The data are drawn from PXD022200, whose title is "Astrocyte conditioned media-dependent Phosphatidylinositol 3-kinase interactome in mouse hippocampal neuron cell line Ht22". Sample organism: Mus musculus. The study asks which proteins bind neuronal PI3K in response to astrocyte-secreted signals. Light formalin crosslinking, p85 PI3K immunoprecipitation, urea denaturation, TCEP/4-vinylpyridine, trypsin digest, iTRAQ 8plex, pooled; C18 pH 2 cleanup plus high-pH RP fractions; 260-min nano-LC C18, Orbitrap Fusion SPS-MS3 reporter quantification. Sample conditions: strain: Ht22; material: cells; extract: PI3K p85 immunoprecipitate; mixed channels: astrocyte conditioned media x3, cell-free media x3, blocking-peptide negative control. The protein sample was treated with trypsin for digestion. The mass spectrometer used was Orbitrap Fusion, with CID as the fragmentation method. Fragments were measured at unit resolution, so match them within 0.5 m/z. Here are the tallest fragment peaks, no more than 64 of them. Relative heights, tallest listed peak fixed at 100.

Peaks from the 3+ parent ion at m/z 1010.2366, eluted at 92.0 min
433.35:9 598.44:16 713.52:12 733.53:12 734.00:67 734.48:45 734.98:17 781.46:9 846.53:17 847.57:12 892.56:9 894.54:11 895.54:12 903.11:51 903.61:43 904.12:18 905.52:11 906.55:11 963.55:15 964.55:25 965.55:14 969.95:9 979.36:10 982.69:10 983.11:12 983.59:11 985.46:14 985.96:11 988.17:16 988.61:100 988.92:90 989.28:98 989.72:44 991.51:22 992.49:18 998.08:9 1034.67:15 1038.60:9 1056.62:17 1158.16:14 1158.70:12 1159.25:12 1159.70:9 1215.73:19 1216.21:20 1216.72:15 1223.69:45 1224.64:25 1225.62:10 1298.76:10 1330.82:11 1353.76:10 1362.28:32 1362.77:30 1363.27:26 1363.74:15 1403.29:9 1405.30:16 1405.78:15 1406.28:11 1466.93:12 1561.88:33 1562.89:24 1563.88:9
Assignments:
433.35 b1 or y1-H2O
598.44 y2
713.52 y3
734.00 b9 2+
781.46 y12 2+
846.53 b12 2+
892.56 b6
903.11 b13 2+
963.55 b7
988.61 y13-H2O 2+
1034.67 b8
1038.60 y6-NH3
1158.16 b18 2+
1215.73 b19 2+
1223.69 y8
1224.64 y8 13C
1466.93 b9
1561.88 y12
1562.89 y12 13C
Proposed sequence: [iTRAQ8plex]-QSSTALAAK[iTRAQ8plex]PGALPANLDDM[Oxidation]K[iTRAQ8plex] isolated at M+1 (about even); alternatively [iTRAQ8plex]-QSSTALAAK[iTRAQ8plex]PGALPAN[Deamidated]LDDM[Oxidation]K[iTRAQ8plex] (about even)
Either deamidation, or the instrument picked a heavier isotope.